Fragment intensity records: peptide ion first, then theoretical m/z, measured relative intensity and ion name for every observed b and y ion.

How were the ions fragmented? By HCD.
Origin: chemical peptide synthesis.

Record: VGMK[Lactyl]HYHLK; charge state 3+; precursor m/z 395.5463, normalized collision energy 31
'147.113': 999 (y1);
'157.097': 92 (b2);
'260.197': 165 (y2);
'280.663': 7 (y4^2);
'288.138': 23 (b3);
'349.193': 31 (y5^2);
'397.256': 116 (y3);
'449.251': 225 (y6^2);
'463.221': 47 (b7^2);
'488.254': 13 (b4);
'514.771': 89 (y7^2);
'543.282': 743 (y8^2);
'560.319': 127 (y4);
'625.313': 20 (b5);
'697.378': 158 (y5);
'788.376': 5 (b6);
'897.494': 109 (y6);
'925.435': 5 (b7)

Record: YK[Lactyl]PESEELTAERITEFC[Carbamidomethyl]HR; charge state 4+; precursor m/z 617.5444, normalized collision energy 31
'156.593': 11 (y2^2);
'175.119': 866 (y1);
'207.097': 7 (y4^3);
'312.178': 60 (y2);
'339.161': 148 (b5^2);
'364.187': 999 (b2);
'461.239': 123 (b3);
'575.269': 17 (b9^2);
'590.282': 235 (b4);
'597.621': 21 (y14^3);
'619.277': 8 (y4);
'677.314': 83 (b5);
'806.357': 249 (b6);
'831.407': 35 (y13^2);
'849.367': 31 (y6);
'860.425': 63 (b14^2);
'935.399': 236 (b7);
'998.481': 113 (b16^2);
'1048.483': 82 (b8)

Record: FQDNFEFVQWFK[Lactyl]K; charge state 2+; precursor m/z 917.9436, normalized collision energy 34
'147.113': 203 (y1);
'276.134': 583 (b2);
'347.229': 999 (y2);
'391.161': 328 (b3);
'494.297': 643 (y3);
'505.204': 120 (b4);
'592.311': 28 (y8^2);
'652.273': 95 (b5);
'680.377': 628 (y4);
'781.315': 38 (b6);
'808.435': 358 (y5);
'907.504': 289 (y6);
'1054.572': 390 (y7);
'1183.615': 290 (y8);
'1330.683': 128 (y9);
'1444.726': 68 (y10);
'1559.753': 152 (y11)

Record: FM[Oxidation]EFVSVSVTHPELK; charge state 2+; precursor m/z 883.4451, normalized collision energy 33
'147.113': 476 (y1);
'295.111': 488 (b2);
'424.154': 649 (b3);
'486.292': 999 (y4);
'571.222': 453 (b4);
'623.351': 307 (y5);
'724.399': 220 (y6);
'910.499': 460 (y8);
'1096.600': 848 (y10);
'1195.668': 367 (y11);
'1342.737': 257 (y12);
'1471.779': 369 (y13)

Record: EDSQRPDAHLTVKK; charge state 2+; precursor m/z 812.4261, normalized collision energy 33
'147.113': 299 (y1);
'245.077': 325 (b2);
'275.208': 181 (y2);
'332.109': 999 (b3);
'374.276': 68 (y3);
'475.324': 128 (y4);
'588.408': 119 (y5);
'646.875': 43 (y11^2);
'690.391': 43 (y12^2);
'725.467': 166 (y6);
'796.504': 63 (y7)

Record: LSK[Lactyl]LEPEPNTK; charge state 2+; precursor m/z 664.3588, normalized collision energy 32
'147.113': 281 (y1);
'201.123': 143 (b2);
'248.160': 78 (y2);
'322.187': 9 (b5^2);
'343.179': 35 (y6^2);
'362.203': 36 (y3);
'401.239': 333 (b3);
'459.256': 646 (y4);
'514.324': 87 (b4);
'564.301': 71 (y9^2);
'588.299': 37 (y5);
'591.306': 50 (b10^2);
'607.817': 38 (y10^2);
'643.366': 51 (b5);
'685.352': 999 (y6);
'740.419': 2 (b6);
'814.394': 342 (y7);
'869.461': 17 (b7);
'927.478': 385 (y8);
'1127.594': 69 (y9);
'1214.626': 47 (y10)